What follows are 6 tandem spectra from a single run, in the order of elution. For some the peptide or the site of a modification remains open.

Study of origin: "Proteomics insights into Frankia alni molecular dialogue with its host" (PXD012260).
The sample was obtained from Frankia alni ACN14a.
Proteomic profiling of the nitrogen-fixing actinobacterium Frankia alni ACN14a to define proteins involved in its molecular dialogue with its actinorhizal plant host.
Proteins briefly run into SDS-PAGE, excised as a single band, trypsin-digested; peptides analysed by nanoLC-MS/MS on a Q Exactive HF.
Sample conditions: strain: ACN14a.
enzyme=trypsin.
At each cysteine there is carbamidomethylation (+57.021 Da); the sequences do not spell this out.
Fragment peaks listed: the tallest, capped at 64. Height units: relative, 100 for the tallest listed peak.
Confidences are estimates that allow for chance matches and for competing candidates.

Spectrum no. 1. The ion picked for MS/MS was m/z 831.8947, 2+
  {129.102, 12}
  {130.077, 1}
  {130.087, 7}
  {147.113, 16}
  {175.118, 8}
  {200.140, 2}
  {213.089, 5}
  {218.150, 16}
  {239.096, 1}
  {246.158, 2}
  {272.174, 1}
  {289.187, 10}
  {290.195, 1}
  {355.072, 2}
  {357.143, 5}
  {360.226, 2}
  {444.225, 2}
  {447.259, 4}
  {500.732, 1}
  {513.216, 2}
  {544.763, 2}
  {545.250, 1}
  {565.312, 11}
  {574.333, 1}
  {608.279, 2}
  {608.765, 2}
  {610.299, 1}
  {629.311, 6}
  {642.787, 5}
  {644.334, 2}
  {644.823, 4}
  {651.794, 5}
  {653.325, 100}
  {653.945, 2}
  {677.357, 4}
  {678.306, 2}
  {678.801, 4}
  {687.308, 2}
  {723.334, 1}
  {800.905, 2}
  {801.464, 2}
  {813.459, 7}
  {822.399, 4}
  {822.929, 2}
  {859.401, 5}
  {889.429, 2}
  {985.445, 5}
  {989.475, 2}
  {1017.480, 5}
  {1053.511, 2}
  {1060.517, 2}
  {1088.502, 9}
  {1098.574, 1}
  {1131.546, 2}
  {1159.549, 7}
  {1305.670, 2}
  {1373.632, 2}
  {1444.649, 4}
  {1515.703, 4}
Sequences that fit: {"SGPDPRYPDTESAAAK picked at isotope +1": 0.99}
Bond coverage: 9 of 15
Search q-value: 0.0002
From protein: Serine/threonine specific protein phosphatase (pphA, Q0RB14)
Observed mass: 1661.775 Da (M+1 peak)
Peak identities:
  {129.102, 12} "y1-H2O"
  {130.077, 1} "n/a"
  {130.087, 7} "y1-NH3"
  {147.113, 16} "y1"
  {175.118, 8} "n/a"
  {200.140, 2} "y2-H2O"
  {213.089, 5} "internal PD"
  {218.150, 16} "y2"
  {239.096, 1} "n/a"
  {246.158, 2} "n/a"
  {272.174, 1} "n/a"
  {289.187, 10} "y3"
  {290.195, 1} "n/a"
  {355.072, 2} "n/a"
  {357.143, 5} "b4"
  {360.226, 2} "y4"
  {444.225, 2} "n/a"
  {447.259, 4} "y5"
  {500.732, 1} "n/a"
  {513.216, 2} "n/a"
  {544.763, 2} "n/a"
  {545.250, 1} "n/a"
  {565.312, 11} "n/a"
  {574.333, 1} "n/a"
  {608.279, 2} "b11^2+"
  {608.765, 2} "n/a"
  {610.299, 1} "b6"
  {629.311, 6} "internal PDPRY"
  {642.787, 5} "b12-H2O^2+"
  {644.334, 2} "y12-H2O^2+"
  {644.823, 4} "y12-NH3^2+"
  {651.794, 5} "b12^2+"
  {653.325, 100} "y12^2+"
  {653.945, 2} "n/a"
  {677.357, 4} "y7"
  {678.306, 2} "b13-H2O^2+"
  {678.801, 4} "b13-NH3^2+"
  {687.308, 2} "b13^2+"
  {723.334, 1} "n/a"
  {800.905, 2} "n/a"
  {801.464, 2} "n/a"
  {813.459, 7} "n/a"
  {822.399, 4} "parent-H2O^2+"
  {822.929, 2} "n/a"
  {859.401, 5} "n/a"
  {889.429, 2} "y9"
  {985.445, 5} "b9"
  {989.475, 2} "n/a"
  {1017.480, 5} "n/a"
  {1053.511, 2} "n/a"
  {1060.517, 2} "n/a"
  {1088.502, 9} "n/a"
  {1098.574, 1} "n/a"
  {1131.546, 2} "n/a"
  {1159.549, 7} "n/a"
  {1305.670, 2} "y12"
  {1373.632, 2} "b13"
  {1444.649, 4} "b14"
  {1515.703, 4} "b15"

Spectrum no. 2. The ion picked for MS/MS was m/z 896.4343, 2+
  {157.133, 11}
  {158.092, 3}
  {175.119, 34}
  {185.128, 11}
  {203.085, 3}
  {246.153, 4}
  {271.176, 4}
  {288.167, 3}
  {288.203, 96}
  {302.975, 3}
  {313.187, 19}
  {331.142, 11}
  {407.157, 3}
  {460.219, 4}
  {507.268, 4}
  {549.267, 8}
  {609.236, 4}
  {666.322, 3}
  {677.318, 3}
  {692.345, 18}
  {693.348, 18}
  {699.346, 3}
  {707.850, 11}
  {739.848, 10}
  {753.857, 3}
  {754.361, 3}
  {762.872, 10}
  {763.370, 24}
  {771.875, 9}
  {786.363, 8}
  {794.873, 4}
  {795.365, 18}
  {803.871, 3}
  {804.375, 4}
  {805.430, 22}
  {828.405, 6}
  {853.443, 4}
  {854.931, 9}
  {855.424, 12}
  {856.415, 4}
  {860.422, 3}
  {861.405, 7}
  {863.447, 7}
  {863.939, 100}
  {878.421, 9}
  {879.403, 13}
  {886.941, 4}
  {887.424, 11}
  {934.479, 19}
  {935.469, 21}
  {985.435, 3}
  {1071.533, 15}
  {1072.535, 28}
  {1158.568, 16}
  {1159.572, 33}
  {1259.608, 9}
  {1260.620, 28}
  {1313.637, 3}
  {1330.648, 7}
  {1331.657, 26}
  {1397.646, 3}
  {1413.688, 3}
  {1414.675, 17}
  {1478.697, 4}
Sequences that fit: {"ALQM[Oxidation]ATSHELGQNFAR picked at isotope +2": 0.99}
Bond coverage: 13 of 15
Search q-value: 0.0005
From protein: Proline--tRNA ligase (proS, Q0RBM4)
Observed mass: 1790.854 Da (M+2 peak)
Peak identities:
  {157.133, 11} "a2"
  {158.092, 3} "y1-NH3"
  {175.119, 34} "y1"
  {185.128, 11} "b2"
  {203.085, 3} "n/a"
  {246.153, 4} "y2"
  {271.176, 4} "n/a"
  {288.167, 3} "n/a"
  {288.203, 96} "n/a"
  {302.975, 3} "n/a"
  {313.187, 19} "b3"
  {331.142, 11} "n/a"
  {407.157, 3} "internal M[Oxidation]ATS"
  {460.219, 4} "b4"
  {507.268, 4} "y4"
  {549.267, 8} "n/a"
  {609.236, 4} "n/a"
  {666.322, 3} "n/a"
  {677.318, 3} "n/a"
  {692.345, 18} "y6"
  {693.348, 18} "y6 M+1"
  {699.346, 3} "n/a"
  {707.850, 11} "n/a"
  {739.848, 10} "n/a"
  {753.857, 3} "n/a"
  {754.361, 3} "n/a"
  {762.872, 10} "n/a"
  {763.370, 24} "n/a"
  {771.875, 9} "n/a"
  {786.363, 8} "n/a"
  {794.873, 4} "n/a"
  {795.365, 18} "n/a"
  {803.871, 3} "n/a"
  {804.375, 4} "n/a"
  {805.430, 22} "y7"
  {828.405, 6} "n/a"
  {853.443, 4} "n/a"
  {854.931, 9} "n/a"
  {855.424, 12} "n/a"
  {856.415, 4} "n/a"
  {860.422, 3} "n/a"
  {861.405, 7} "n/a"
  {863.447, 7} "n/a"
  {863.939, 100} "n/a"
  {878.421, 9} "n/a"
  {879.403, 13} "n/a"
  {886.941, 4} "n/a"
  {887.424, 11} "n/a"
  {934.479, 19} "y8"
  {935.469, 21} "n/a"
  {985.435, 3} "b9"
  {1071.533, 15} "y9"
  {1072.535, 28} "y9 M+1"
  {1158.568, 16} "y10"
  {1159.572, 33} "y10 M+1"
  {1259.608, 9} "y11"
  {1260.620, 28} "y11 M+1"
  {1313.637, 3} "y12-NH3"
  {1330.648, 7} "y12"
  {1331.657, 26} "y12 M+1"
  {1397.646, 3} "b13"
  {1413.688, 3} "y13-CH4SO"
  {1414.675, 17} "n/a"
  {1478.697, 4} "n/a"

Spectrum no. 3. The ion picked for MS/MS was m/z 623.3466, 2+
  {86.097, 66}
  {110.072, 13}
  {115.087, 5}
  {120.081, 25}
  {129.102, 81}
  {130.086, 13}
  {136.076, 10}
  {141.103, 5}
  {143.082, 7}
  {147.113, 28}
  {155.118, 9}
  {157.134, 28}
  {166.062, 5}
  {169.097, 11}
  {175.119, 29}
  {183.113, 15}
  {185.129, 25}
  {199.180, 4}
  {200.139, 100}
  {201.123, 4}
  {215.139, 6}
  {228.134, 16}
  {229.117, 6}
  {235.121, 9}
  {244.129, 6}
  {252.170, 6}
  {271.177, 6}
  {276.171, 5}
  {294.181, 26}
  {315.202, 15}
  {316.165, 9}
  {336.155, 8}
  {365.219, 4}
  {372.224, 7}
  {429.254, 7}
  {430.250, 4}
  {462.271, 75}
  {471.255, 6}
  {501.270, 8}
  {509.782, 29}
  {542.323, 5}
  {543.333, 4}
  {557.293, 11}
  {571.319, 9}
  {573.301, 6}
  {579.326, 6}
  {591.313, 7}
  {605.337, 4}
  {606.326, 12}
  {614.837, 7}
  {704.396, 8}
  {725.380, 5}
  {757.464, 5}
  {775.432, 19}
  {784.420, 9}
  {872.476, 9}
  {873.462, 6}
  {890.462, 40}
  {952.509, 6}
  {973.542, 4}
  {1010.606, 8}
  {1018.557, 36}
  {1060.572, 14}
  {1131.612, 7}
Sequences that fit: {"IASTDTLLNPAK picked at isotope +2": 0.50, "IASTDTLLN[Deamidated]PAK picked at isotope +1": 0.20}
The extra dalton could be deamidation or an isotope peak.
Observed mass: 1244.679 Da (M+2 peak)
Peak identities (best match):
  {86.097, 66} "immonium L/I"
  {110.072, 13} "n/a"
  {115.087, 5} "n/a"
  {120.081, 25} "n/a"
  {129.102, 81} "y1-H2O"
  {130.086, 13} "y1-NH3"
  {136.076, 10} "n/a"
  {141.103, 5} "n/a"
  {143.082, 7} "n/a"
  {147.113, 28} "y1"
  {155.118, 9} "n/a"
  {157.134, 28} "a2"
  {166.062, 5} "n/a"
  {169.097, 11} "n/a"
  {175.119, 29} "n/a"
  {183.113, 15} "n/a"
  {185.129, 25} "b2"
  {199.180, 4} "n/a"
  {200.139, 100} "y2-H2O"
  {201.123, 4} "y2-NH3"
  {215.139, 6} "n/a"
  {228.134, 16} "n/a"
  {229.117, 6} "n/a"
  {235.121, 9} "n/a"
  {244.129, 6} "n/a"
  {252.170, 6} "n/a"
  {271.177, 6} "n/a"
  {276.171, 5} "n/a"
  {294.181, 26} "n/a"
  {315.202, 15} "y3"
  {316.165, 9} "n/a"
  {336.155, 8} "n/a"
  {365.219, 4} "n/a"
  {372.224, 7} "n/a"
  {429.254, 7} "n/a"
  {430.250, 4} "n/a"
  {462.271, 75} "n/a"
  {471.255, 6} "n/a"
  {501.270, 8} "n/a"
  {509.782, 29} "n/a"
  {542.323, 5} "n/a"
  {543.333, 4} "n/a"
  {557.293, 11} "y11-NH3^2+"
  {571.319, 9} "n/a"
  {573.301, 6} "n/a"
  {579.326, 6} "n/a"
  {591.313, 7} "n/a"
  {605.337, 4} "n/a"
  {606.326, 12} "n/a"
  {614.837, 7} "n/a"
  {704.396, 8} "n/a"
  {725.380, 5} "n/a"
  {757.464, 5} "n/a"
  {775.432, 19} "n/a"
  {784.420, 9} "n/a"
  {872.476, 9} "n/a"
  {873.462, 6} "n/a"
  {890.462, 40} "n/a"
  {952.509, 6} "n/a"
  {973.542, 4} "n/a"
  {1010.606, 8} "n/a"
  {1018.557, 36} "n/a"
  {1060.572, 14} "n/a"
  {1131.612, 7} "n/a"

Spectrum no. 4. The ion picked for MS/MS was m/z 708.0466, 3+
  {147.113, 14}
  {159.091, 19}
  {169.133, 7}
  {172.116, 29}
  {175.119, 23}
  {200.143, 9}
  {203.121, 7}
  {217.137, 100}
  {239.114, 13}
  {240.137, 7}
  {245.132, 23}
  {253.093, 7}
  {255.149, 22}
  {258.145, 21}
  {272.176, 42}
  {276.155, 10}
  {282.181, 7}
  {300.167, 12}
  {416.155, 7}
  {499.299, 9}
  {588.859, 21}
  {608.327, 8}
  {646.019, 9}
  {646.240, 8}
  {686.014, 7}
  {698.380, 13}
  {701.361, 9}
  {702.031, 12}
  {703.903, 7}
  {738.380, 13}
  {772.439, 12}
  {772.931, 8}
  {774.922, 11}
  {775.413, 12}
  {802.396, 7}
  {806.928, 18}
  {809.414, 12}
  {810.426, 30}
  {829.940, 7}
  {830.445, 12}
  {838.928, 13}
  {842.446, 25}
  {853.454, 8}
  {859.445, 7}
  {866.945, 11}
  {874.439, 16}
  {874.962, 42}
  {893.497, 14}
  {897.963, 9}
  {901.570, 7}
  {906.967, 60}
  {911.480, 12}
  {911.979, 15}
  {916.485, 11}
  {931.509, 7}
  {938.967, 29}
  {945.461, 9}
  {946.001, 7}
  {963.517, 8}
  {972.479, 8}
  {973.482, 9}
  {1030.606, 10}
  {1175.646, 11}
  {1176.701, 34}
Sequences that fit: {"WLYDHTEPPIRPNIIEK picked at isotope +1": 0.99}
Bond coverage: 8 of 16
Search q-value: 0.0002
From protein: Uncharacterized protein (FRAAL3545, Q0RJX2)
Observed mass: 2121.118 Da (M+1 peak)
Peak identities:
  {147.113, 14} "y1"
  {159.091, 19} "immonium W"
  {169.133, 7} "n/a"
  {172.116, 29} "n/a"
  {175.119, 23} "n/a"
  {200.143, 9} "n/a"
  {203.121, 7} "n/a"
  {217.137, 100} "n/a"
  {239.114, 13} "n/a"
  {240.137, 7} "n/a"
  {245.132, 23} "n/a"
  {253.093, 7} "n/a"
  {255.149, 22} "n/a"
  {258.145, 21} "y2-H2O"
  {272.176, 42} "a2"
  {276.155, 10} "y2"
  {282.181, 7} "n/a"
  {300.167, 12} "b2"
  {416.155, 7} "internal YDH"
  {499.299, 9} "n/a"
  {588.859, 21} "y10^2+"
  {608.327, 8} "n/a"
  {646.019, 9} "n/a"
  {646.240, 8} "n/a"
  {686.014, 7} "n/a"
  {698.380, 13} "n/a"
  {701.361, 9} "n/a"
  {702.031, 12} "parent-NH3^3+"
  {703.903, 7} "y12^2+"
  {738.380, 13} "n/a"
  {772.439, 12} "y13^2+"
  {772.931, 8} "n/a"
  {774.922, 11} "n/a"
  {775.413, 12} "n/a"
  {802.396, 7} "n/a"
  {806.928, 18} "n/a"
  {809.414, 12} "n/a"
  {810.426, 30} "n/a"
  {829.940, 7} "y14^2+"
  {830.445, 12} "y14^2+ M+1"
  {838.928, 13} "n/a"
  {842.446, 25} "n/a"
  {853.454, 8} "n/a"
  {859.445, 7} "n/a"
  {866.945, 11} "b14^2+"
  {874.439, 16} "n/a"
  {874.962, 42} "n/a"
  {893.497, 14} "n/a"
  {897.963, 9} "n/a"
  {901.570, 7} "n/a"
  {906.967, 60} "n/a"
  {911.480, 12} "y15^2+"
  {911.979, 15} "y15^2+ M+1"
  {916.485, 11} "n/a"
  {931.509, 7} "n/a"
  {938.967, 29} "n/a"
  {945.461, 9} "n/a"
  {946.001, 7} "n/a"
  {963.517, 8} "n/a"
  {972.479, 8} "n/a"
  {973.482, 9} "n/a"
  {1030.606, 10} "n/a"
  {1175.646, 11} "n/a"
  {1176.701, 34} "y10"

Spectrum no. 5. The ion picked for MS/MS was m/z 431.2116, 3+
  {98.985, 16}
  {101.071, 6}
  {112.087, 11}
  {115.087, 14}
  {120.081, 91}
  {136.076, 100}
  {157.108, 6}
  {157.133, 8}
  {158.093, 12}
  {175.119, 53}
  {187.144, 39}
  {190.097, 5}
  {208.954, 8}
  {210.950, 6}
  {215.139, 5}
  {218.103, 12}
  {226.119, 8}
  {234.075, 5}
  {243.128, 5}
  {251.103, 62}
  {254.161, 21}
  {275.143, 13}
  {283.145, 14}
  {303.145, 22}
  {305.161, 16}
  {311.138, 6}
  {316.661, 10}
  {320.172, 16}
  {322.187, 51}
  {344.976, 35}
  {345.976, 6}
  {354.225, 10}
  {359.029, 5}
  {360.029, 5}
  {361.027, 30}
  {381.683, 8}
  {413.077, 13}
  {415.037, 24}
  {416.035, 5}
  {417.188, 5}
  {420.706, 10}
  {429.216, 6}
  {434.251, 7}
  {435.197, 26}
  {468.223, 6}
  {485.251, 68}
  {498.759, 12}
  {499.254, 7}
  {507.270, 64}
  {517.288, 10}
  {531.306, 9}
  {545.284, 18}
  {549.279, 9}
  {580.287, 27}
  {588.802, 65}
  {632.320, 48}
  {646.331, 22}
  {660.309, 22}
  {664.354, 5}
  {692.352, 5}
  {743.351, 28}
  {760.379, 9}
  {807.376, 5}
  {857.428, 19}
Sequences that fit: {"N[Deamidated]YRPQFYFR": 0.99}
Bond coverage: 8 of 8
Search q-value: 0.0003
From protein: Elongation factor Tu (tuf, Q0RRS3)
Observed mass: 1290.613 Da
Peak identities:
  {98.985, 16} "n/a"
  {101.071, 6} "immonium Q"
  {112.087, 11} "immonium R-NH3"
  {115.087, 14} "n/a"
  {120.081, 91} "immonium F"
  {136.076, 100} "immonium Y"
  {157.108, 6} "y1-H2O"
  {157.133, 8} "n/a"
  {158.093, 12} "y1-NH3"
  {175.119, 53} "y1"
  {187.144, 39} "n/a"
  {190.097, 5} "n/a"
  {208.954, 8} "n/a"
  {210.950, 6} "n/a"
  {215.139, 5} "n/a"
  {218.103, 12} "b3^2+"
  {226.119, 8} "internal PQ"
  {234.075, 5} "n/a"
  {243.128, 5} "y3^2+"
  {251.103, 62} "a2"
  {254.161, 21} "internal RP"
  {275.143, 13} "n/a"
  {283.145, 14} "internal FY-CO"
  {303.145, 22} "n/a"
  {305.161, 16} "y2-NH3"
  {311.138, 6} "internal FY"
  {316.661, 10} "y4^2+"
  {320.172, 16} "internal YR"
  {322.187, 51} "y2"
  {344.976, 35} "n/a"
  {345.976, 6} "n/a"
  {354.225, 10} "n/a"
  {359.029, 5} "n/a"
  {360.029, 5} "n/a"
  {361.027, 30} "n/a"
  {381.683, 8} "n/a"
  {413.077, 13} "n/a"
  {415.037, 24} "n/a"
  {416.035, 5} "n/a"
  {417.188, 5} "b3-H2O"
  {420.706, 10} "y6-NH3^2+"
  {429.216, 6} "y6^2+"
  {434.251, 7} "n/a"
  {435.197, 26} "b3"
  {468.223, 6} "y3-NH3"
  {485.251, 68} "y3"
  {498.759, 12} "y7-NH3^2+"
  {499.254, 7} "n/a"
  {507.270, 64} "y7^2+"
  {517.288, 10} "n/a"
  {531.306, 9} "n/a"
  {545.284, 18} "internal YRPQ"
  {549.279, 9} "n/a"
  {580.287, 27} "y8-NH3^2+"
  {588.802, 65} "y8^2+"
  {632.320, 48} "y4"
  {646.331, 22} "n/a"
  {660.309, 22} "b5"
  {664.354, 5} "n/a"
  {692.352, 5} "n/a"
  {743.351, 28} "y5-NH3"
  {760.379, 9} "y5"
  {807.376, 5} "b6"
  {857.428, 19} "y6"

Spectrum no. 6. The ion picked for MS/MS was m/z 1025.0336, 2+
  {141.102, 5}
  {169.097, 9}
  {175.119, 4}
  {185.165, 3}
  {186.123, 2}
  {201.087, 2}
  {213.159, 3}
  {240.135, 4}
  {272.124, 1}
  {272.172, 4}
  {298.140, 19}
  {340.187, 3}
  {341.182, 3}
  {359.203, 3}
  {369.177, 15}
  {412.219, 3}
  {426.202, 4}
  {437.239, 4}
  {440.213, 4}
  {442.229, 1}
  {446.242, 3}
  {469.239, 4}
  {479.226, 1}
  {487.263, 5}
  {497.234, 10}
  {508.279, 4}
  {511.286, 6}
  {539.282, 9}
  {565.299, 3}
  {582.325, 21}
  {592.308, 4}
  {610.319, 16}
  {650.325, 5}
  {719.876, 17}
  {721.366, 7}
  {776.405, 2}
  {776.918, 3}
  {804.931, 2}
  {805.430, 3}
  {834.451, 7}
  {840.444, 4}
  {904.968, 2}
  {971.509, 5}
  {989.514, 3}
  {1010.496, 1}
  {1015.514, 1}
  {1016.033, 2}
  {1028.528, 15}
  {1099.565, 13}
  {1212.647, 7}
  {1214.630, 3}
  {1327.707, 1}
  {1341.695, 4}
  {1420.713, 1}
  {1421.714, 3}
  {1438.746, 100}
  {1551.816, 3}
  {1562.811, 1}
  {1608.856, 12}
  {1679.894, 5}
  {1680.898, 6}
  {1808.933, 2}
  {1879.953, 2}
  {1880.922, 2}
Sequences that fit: {"APAEAGLPELAGHLAYGASPR picked at isotope +1": 0.99}
Bond coverage: 18 of 20
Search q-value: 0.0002
From protein: Probable transcriptional regulatory protein (FRAAL2159, Q0RNS8)
Observed mass: 2048.053 Da (M+1 peak)
Peak identities:
  {141.102, 5} "a2"
  {169.097, 9} "b2"
  {175.119, 4} "y1"
  {185.165, 3} "n/a"
  {186.123, 2} "n/a"
  {201.087, 2} "internal AE"
  {213.159, 3} "n/a"
  {240.135, 4} "b3"
  {272.124, 1} "internal AEA"
  {272.172, 4} "y2"
  {298.140, 19} "internal PAE"
  {340.187, 3} "internal LPE"
  {341.182, 3} "a4"
  {359.203, 3} "y3"
  {369.177, 15} "b4"
  {412.219, 3} "a5"
  {426.202, 4} "internal PAEAG"
  {437.239, 4} "n/a"
  {440.213, 4} "b5"
  {442.229, 1} "n/a"
  {446.242, 3} "n/a"
  {469.239, 4} "a6"
  {479.226, 1} "b6-H2O"
  {487.263, 5} "y5"
  {497.234, 10} "b6"
  {508.279, 4} "n/a"
  {511.286, 6} "n/a"
  {539.282, 9} "internal PAEAGL"
  {565.299, 3} "n/a"
  {582.325, 21} "a7"
  {592.308, 4} "b7-H2O"
  {610.319, 16} "b7"
  {650.325, 5} "y6"
  {719.876, 17} "y14^2+"
  {721.366, 7} "y7"
  {776.405, 2} "n/a"
  {776.918, 3} "n/a"
  {804.931, 2} "y16^2+"
  {805.430, 3} "y16^2+ M+1"
  {834.451, 7} "y8"
  {840.444, 4} "y17^2+"
  {904.968, 2} "y18^2+"
  {971.509, 5} "y9"
  {989.514, 3} "n/a"
  {1010.496, 1} "n/a"
  {1015.514, 1} "parent-H2O^2+"
  {1016.033, 2} "parent-NH3^2+"
  {1028.528, 15} "y10"
  {1099.565, 13} "y11"
  {1212.647, 7} "y12"
  {1214.630, 3} "b13"
  {1327.707, 1} "b14"
  {1341.695, 4} "y13"
  {1420.713, 1} "y14-H2O"
  {1421.714, 3} "y14-NH3"
  {1438.746, 100} "y14"
  {1551.816, 3} "y15"
  {1562.811, 1} "n/a"
  {1608.856, 12} "y16"
  {1679.894, 5} "y17"
  {1680.898, 6} "y17 M+1"
  {1808.933, 2} "y18"
  {1879.953, 2} "y19"
  {1880.922, 2} "n/a"